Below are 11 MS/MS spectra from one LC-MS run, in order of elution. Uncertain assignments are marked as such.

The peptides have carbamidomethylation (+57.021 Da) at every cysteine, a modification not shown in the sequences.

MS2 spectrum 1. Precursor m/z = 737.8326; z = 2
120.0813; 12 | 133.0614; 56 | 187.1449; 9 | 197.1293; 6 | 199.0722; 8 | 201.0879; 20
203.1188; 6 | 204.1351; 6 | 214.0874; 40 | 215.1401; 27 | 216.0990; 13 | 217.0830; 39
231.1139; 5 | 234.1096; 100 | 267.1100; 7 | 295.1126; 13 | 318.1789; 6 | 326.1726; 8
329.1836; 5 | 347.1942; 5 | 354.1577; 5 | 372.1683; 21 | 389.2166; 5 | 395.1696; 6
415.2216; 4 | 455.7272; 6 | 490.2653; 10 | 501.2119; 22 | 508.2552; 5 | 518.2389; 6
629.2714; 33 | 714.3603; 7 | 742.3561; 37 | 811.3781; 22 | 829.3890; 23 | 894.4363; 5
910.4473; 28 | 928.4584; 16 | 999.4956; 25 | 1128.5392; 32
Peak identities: 204.1351 = y2, 318.1789 = y3, 389.2166 = y4, 490.2653 = y5, 295.1126 = b2, 231.1139 = b2-CH4SO, 120.0813 = imm. F
Rank 1: FM[+15.9949]LDDM[+15.9949]SITANGK (90%)
Molecular formula: C61H99N15O23S2; Calculated monoisotopic mass: 1473.6480 Da; Mass error: +1.8 ppm; Stretches of unproven order: F1-M2, L3-I8, G12-K13

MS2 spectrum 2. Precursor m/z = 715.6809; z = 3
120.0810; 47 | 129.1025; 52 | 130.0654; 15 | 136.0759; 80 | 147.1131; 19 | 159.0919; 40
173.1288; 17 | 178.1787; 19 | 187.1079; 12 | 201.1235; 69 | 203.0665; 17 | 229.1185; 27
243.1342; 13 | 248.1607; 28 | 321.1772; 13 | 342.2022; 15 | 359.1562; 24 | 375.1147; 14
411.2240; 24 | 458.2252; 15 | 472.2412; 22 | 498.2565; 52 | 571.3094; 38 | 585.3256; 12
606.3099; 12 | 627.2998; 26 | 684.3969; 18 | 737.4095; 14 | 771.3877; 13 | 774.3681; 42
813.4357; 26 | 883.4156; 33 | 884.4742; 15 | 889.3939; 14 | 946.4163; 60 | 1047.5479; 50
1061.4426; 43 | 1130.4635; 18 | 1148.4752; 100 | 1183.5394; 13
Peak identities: 147.1131 = y1, 321.1772 = y3, 606.3099 = y6, 883.4156 = y9, 1183.5394 = y12, 229.1185 = b2, 342.2022 = b3, 129.1025 = y1-H2O, 201.1235 = a2, 136.0759 = imm. Y, 159.0919 = imm. W
Rank 1: DIIVSM[+15.9949]WTGGWGGYDVASSK (90%)
Molecular formula: C96H141N23O31S; Calculated monoisotopic mass: 2143.9885 Da; Mass error: +15.1 ppm; Stretches of unproven order: D1-I2, V4-T8, G9-W11, G12-Y14, D15-A17

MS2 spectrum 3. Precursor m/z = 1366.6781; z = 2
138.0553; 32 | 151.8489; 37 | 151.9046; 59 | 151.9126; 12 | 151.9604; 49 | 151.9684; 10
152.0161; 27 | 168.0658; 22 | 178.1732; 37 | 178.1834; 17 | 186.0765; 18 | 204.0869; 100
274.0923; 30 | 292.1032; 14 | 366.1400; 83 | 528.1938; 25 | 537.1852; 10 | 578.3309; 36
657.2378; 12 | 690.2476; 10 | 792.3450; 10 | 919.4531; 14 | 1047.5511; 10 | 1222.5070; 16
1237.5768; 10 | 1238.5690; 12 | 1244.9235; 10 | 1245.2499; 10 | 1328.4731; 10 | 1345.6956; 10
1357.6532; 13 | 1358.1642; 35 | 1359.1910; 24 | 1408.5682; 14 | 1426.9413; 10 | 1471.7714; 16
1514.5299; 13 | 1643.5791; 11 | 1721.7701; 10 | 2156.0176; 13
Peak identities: 578.3309 = y6, 919.4531 = y9, 1047.5511 = y10, 1345.6956 = y13, 1357.6532 = prec-H2O++, 1358.1642 = prec-NH3++
Rank 1: FLNTNGDWYYILGQKPEDGGGFLK (60%)

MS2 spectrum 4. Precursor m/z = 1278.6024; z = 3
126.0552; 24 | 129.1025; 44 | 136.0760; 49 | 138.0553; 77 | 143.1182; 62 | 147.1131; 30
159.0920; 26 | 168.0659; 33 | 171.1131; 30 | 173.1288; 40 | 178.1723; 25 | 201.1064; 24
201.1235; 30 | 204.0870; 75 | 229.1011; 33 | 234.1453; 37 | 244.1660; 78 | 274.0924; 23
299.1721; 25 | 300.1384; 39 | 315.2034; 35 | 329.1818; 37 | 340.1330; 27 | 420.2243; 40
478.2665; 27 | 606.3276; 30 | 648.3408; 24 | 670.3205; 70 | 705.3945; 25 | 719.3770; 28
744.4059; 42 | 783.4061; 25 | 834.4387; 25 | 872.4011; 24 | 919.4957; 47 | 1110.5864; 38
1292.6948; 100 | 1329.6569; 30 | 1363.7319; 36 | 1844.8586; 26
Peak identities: 147.1131 = y1, 234.1453 = y2, 420.2243 = y3, 670.3205 = y5, 783.4061 = y6, 1110.5864 = y9, 171.1131 = b2, 299.1721 = b3, 129.1025 = y1-H2O, 143.1182 = a2, 300.1384 = int. PMA, 136.0760 = imm. Y, 159.0920 = imm. W
Rank 1: GLQPMAFNDGFYYEDKDDVQFDKDVLISYWSK (90%)
Molecular formula: C177H249N39O55S; Calculated monoisotopic mass: 3832.7607 Da; Mass error: +6.4 ppm; Stretches of unproven order: G1-L2, P4-K23, D24-L26, S28-Y29
Probably co-isolated: SIQYTDAGEYICTASNTIGQDSQSMYLEVQYAPK, 3+, precursor 1277.92. Ions: 201.1235 = b2, 244.1660 = y2, 315.2034 = y3, 329.1818 = b3, 478.2665 = y4, 606.3276 = y5, 705.3945 = y6, 834.4387 = y7

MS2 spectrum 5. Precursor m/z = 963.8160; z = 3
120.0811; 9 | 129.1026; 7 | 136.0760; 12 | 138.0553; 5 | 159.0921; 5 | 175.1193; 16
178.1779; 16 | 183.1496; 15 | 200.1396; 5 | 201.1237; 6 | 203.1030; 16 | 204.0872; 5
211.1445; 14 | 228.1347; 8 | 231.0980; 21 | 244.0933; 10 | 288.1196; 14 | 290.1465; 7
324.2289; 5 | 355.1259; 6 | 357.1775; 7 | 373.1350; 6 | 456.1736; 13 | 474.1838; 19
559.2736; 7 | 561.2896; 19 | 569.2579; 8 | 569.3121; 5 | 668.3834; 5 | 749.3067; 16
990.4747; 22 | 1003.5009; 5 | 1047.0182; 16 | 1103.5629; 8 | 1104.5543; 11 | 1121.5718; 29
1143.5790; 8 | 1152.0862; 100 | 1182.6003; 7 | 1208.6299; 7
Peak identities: 175.1193 = y1, 1121.5718 = y10, 561.2896 = y10++, 990.4747 = y19++, 1047.0182 = y20++, 1103.5629 = y21++, 1152.0862 = y22++, 1208.6299 = y23++, 231.0980 = b2, 288.1196 = b3, 474.1838 = b5, 1003.5009 = y9-NH3, 1104.5543 = y10-NH3, 1143.5790 = y22-NH3++, 456.1736 = b5-H2O, 569.2579 = b6-H2O, 203.1030 = a2, 183.1496 = int. IP-CO, 211.1445 = int. IP, 228.1347 = int. IGG, 244.0933 = int. GAD, 324.2289 = int. IPI, 357.1775 = int. GADI, 373.1350 = int. EGAD, 569.3121 = int. PIIGGM, 136.0760 = imm. Y, 159.0921 = imm. W
Rank 1: TEGADIPIIGGMVAAWADTPSARYSPSR (90%)
Molecular formula: C126H197N35O41S; Calculated monoisotopic mass: 2888.4127 Da; Mass error: +4.7 ppm; Stretches of unproven order: T1-E2, A4-D5, G10-D18, T19-S27

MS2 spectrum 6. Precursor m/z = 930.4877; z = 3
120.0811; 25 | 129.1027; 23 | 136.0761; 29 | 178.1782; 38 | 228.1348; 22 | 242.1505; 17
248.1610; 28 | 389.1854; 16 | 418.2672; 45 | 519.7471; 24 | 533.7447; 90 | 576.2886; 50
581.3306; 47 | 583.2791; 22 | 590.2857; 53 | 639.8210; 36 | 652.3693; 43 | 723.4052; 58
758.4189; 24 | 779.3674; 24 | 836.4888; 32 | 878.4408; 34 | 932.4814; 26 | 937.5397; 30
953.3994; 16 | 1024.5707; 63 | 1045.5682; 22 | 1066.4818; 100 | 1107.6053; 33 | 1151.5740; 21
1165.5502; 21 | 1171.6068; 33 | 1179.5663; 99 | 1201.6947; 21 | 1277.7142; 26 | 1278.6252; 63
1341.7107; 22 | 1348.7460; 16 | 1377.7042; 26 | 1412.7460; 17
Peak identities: 248.1610 = y2, 418.2672 = y4, 581.3306 = y5, 652.3693 = y6, 723.4052 = y7, 836.4888 = y8, 937.5397 = y9, 1024.5707 = y10, 1171.6068 = y11, 1341.7107 = y13, 1412.7460 = y14, 1066.4818 = b11, 533.7447 = b11++, 1179.5663 = b12, 590.2857 = b12++, 1278.6252 = b13, 639.8210 = b13++, 1377.7042 = b14, 129.1027 = y1-H2O, 1107.6053 = y11-CH4SO, 1277.7142 = y13-CH4SO, 1348.7460 = y14-CH4SO, 1151.5740 = a12, 228.1348 = int. VAG, 242.1505 = int. AGL, 389.1854 = int. AGLM[+15.9949], 136.0761 = imm. Y
Rank 1: LPETGTHDSAGLVVAGLM[+15.9949]STLAAYGLTK (99%)
Molecular formula: C122H201N31O41S; Calculated monoisotopic mass: 2788.4317 Da; Mass error: +3.4 ppm; Stretches of unproven order: L1-G11, G16-L17, G25-L26, T27-K28

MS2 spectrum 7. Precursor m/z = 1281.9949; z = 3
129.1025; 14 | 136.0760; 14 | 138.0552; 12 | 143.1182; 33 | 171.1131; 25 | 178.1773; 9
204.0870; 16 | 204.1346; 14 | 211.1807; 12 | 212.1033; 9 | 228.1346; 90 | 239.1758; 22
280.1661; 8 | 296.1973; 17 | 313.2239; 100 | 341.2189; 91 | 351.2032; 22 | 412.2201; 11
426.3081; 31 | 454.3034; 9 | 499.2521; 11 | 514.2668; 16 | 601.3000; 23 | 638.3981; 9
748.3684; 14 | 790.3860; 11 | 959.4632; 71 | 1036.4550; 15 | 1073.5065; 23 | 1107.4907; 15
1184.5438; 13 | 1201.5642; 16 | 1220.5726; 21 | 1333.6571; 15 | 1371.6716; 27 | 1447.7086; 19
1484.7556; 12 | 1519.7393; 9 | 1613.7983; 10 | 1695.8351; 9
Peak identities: 204.1346 = y2, 351.2032 = y3, 514.2668 = y4, 601.3000 = y5, 748.3684 = y6, 959.4632 = y8, 1073.5065 = y9, 1201.5642 = y10, 1371.6716 = y12, 1484.7556 = y13, 1613.7983 = y14, 1695.8351 = y31++, 171.1131 = b2, 228.1346 = b3, 341.2189 = b4, 454.3034 = b5, 129.1025 = y1-H2O, 1184.5438 = y10-NH3, 143.1182 = a2, 313.2239 = a4, 426.3081 = a5, 212.1033 = int. NP, 412.2201 = int. PTVN, 499.2521 = int. PTVNS, 136.0760 = imm. Y
Rank 1: GIGLIPTVNSPGHMDAILNAMKELGIQNPNFSYFGK (90%)
Molecular formula: C173H271N45O50S2; Calculated monoisotopic mass: 3842.9488 Da; Mass error: +3.7 ppm; Stretches of unproven order: G1-I2, P6-K22, G25-I26, P29-N30, G35-K36

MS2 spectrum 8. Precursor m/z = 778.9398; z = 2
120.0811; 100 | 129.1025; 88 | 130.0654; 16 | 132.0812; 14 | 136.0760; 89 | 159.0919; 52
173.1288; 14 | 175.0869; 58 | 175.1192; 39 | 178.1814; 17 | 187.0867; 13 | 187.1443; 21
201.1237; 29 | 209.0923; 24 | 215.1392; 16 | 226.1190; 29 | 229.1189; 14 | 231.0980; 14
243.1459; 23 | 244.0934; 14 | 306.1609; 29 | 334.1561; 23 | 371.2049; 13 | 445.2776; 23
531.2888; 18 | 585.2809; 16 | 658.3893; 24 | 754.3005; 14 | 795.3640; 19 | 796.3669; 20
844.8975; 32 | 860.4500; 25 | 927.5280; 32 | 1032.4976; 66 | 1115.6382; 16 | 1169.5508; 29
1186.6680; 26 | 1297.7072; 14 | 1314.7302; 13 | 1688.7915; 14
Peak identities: 445.2776 = y4, 1115.6382 = y10, 1186.6680 = y11, 1314.7302 = y12, 243.1459 = b2, 371.2049 = b3, 129.1025 = y1-H2O, 1297.7072 = y12-NH3, 226.1190 = b2-NH3
Rank 1: NKQAELDTLVANLK (90%)
Molecular formula: C67H117N19O23; Calculated monoisotopic mass: 1555.8570 Da; Mass error: +5.2 ppm; Stretches of unproven order: N1-K2, E5-V10, A11-K14
Probably co-isolated: FWEVISDEHGIDPTGTYHGDSDLQLER, 4+, precursor 779.87. Ions: 175.1192 = y1, 334.1561 = b2, 658.3893 = y5, 860.4500 = y7, 1032.4976 = y9, 1169.5508 = y10, 1688.7915 = y15

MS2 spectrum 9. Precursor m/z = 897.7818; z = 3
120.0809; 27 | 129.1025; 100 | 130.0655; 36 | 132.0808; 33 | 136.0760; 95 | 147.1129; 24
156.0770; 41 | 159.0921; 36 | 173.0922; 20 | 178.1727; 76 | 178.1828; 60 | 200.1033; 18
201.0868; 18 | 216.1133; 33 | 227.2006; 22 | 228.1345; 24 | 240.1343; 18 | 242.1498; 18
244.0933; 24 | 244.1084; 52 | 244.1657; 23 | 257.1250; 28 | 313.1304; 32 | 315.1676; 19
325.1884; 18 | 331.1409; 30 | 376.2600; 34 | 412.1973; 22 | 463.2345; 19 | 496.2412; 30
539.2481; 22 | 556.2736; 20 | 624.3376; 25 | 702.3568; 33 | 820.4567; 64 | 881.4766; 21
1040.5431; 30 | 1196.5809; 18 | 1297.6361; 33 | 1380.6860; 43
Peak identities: 147.1129 = y1, 496.2412 = y4, 624.3376 = y5, 820.4567 = y7, 1040.5431 = y9, 1380.6860 = y12, 244.1084 = b2, 331.1409 = b3, 129.1025 = y1-H2O, 313.1304 = b3-H2O, 412.1973 = b4-H2O, 216.1133 = a2, 200.1033 = int. QA, 242.1498 = int. LQ, 244.0933 = int. NE, 315.1676 = int. ADK, 136.0760 = imm. Y, 159.0921 = imm. W
Rank 1: GWSVLQADKYYPNEGYPVKGYEK (90%)
Molecular formula: C126H179N29O37; Calculated monoisotopic mass: 2690.3017 Da; Mass error: +8.1 ppm; Stretches of unproven order: G1-W2, V4-Y11, P12-E14, G15-Y16, P17-V18, G20-E22

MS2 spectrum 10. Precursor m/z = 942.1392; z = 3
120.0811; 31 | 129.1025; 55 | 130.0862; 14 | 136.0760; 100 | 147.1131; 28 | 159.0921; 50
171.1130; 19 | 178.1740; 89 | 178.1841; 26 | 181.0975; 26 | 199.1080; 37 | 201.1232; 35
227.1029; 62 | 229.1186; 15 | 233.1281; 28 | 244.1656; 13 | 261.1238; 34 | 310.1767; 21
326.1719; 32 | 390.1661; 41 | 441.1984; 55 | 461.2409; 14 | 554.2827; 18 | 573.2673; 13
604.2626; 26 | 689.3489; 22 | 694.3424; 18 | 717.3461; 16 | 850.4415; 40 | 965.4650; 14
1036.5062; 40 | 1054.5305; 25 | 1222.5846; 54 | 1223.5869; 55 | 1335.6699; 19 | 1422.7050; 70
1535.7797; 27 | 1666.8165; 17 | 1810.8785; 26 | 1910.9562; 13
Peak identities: 147.1131 = y1, 310.1767 = y2, 694.3424 = y6, 850.4415 = y7, 965.4650 = y8, 1036.5062 = y9, 1222.5846 = y10, 1335.6699 = y11, 1422.7050 = y12, 1535.7797 = y13, 1666.8165 = y14, 1810.8785 = y16, 1054.5305 = y19++, 261.1238 = b2, 390.1661 = b3, 604.2626 = b5, 717.3461 = b6, 129.1025 = y1-H2O, 130.0862 = y1-NH3, 233.1281 = a2, 689.3489 = a6, 171.1130 = int. PT-CO, 181.0975 = int. PT-H2O, 199.1080 = int. PT, 201.1232 = int. TV, 227.1029 = int. PE, 229.1186 = int. EV, 326.1719 = int. PEV, 441.1984 = int. PEVD, 554.2827 = int. PEVDL, 573.2673 = int. PTVGSM, 136.0760 = imm. Y, 159.0921 = imm. W, 1223.5869 = y10 13C
Rank 1: YPEVDLPTVGSMLSIWADRPSAEYK (99%)
Molecular formula: C128H194N30O40S; Calculated monoisotopic mass: 2823.3789 Da; Mass error: +6.0 ppm; Stretches of unproven order: Y1-P2, V4-D5, P7-V9, G10-S11, P20-E23

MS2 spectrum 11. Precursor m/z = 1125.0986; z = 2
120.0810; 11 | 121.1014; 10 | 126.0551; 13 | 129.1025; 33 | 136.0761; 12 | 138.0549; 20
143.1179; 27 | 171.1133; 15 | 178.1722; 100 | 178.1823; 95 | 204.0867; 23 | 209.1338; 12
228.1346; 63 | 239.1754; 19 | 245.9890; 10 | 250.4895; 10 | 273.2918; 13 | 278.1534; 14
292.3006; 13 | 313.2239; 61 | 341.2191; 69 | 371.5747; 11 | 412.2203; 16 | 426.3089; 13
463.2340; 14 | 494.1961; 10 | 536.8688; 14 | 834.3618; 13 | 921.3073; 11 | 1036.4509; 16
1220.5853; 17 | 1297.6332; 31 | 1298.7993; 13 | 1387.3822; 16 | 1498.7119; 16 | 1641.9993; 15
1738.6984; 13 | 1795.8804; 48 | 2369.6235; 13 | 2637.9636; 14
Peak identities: 278.1534 = y2, 463.2340 = y4, 1297.6332 = y12, 1498.7119 = y14, 1795.8804 = y17, 171.1133 = b2, 228.1346 = b3, 341.2191 = b4, 129.1025 = y1-H2O, 143.1179 = a2, 313.2239 = a4, 412.2203 = int. PTVN
Rank 1: GIGLIPTVNSPGHMDAILNAMK (90%)
Molecular formula: C98H165N27O29S2; Calculated monoisotopic mass: 2248.1708 Da; Mass error: +5.3 ppm; Stretches of unproven order: G1-I2, P6-V8, N9-S10, P11-L18, N19-A20, M21-K22

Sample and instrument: The peptides come from proteins digested with trypsin. These are HCD spectra acquired on Orbitrap Fusion Lumos.